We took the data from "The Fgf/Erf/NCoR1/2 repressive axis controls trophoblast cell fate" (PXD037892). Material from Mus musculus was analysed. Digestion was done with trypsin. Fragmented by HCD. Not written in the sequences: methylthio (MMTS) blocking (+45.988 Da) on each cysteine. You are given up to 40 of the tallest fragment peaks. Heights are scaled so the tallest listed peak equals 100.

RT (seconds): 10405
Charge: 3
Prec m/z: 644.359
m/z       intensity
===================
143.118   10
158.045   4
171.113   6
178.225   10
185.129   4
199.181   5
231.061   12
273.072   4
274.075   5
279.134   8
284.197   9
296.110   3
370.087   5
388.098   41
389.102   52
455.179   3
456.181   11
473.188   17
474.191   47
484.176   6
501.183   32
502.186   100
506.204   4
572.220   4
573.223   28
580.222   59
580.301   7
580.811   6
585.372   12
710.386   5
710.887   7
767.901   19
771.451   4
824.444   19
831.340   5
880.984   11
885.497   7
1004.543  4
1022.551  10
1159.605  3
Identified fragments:
585.372: y5
771.451: y6
885.497: y7
1022.551: y8
1159.605: y9
710.386: y11²⁺
767.901: y12²⁺
824.444: y13²⁺
880.984: y14²⁺
171.113: b2
284.197: b3
580.811: b10²⁺
1004.543: y8-H2O
143.118: a2
710.887: y11²⁺+i
Best hit: GLLIN[Deamidated]FIHHNWPSLLR
Assignment confidence: 98%
Backbone bonds with an ion: 9 of 15
Source protein: DNA topoisomerase 2-alpha (Top2a, Q01320)
Position in protein: 550-565